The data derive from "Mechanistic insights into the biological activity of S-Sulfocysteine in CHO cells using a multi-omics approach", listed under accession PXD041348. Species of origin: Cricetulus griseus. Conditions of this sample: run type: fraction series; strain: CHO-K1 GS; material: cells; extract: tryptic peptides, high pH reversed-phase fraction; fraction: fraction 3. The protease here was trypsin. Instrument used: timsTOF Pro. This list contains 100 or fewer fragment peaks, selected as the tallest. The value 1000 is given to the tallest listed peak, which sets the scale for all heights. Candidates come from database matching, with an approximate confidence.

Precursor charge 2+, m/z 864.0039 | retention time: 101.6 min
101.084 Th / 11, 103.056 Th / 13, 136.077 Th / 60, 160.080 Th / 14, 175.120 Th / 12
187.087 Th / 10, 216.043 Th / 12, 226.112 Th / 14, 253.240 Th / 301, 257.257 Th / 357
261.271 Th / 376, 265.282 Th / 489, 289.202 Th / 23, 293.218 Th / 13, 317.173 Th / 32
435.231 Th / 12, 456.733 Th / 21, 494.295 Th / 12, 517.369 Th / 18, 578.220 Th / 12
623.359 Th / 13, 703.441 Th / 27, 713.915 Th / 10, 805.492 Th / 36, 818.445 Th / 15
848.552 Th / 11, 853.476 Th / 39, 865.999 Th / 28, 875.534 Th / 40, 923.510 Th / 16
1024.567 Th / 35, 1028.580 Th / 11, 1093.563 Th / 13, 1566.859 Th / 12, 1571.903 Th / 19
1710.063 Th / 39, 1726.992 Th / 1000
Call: (+304.21)-VIWTASDAQK(+304.21) [fairly confident]
PTMs: a TMTpro tag on the N-terminus and a TMTpro tag on K10
Elemental formula: C66[13C]14H129N15[15N]4O22
Mass error: +1.3 ppm
Backbone bonds with an ion: 4 of 9
Protein: Geranylgeranyl transferase type-2 subunit alpha (Rabggta, G3HDD1)
Species: Cricetulus griseus
Precursor neutral mass: 1725.993 Da
Residues whose order the peaks leave open: V1-I2, S6-K10
Ion assignments: 517.37 (b2) | 703.44 (b3) | 875.53 (b5) | 923.51 (y6) | 1024.57 (y7)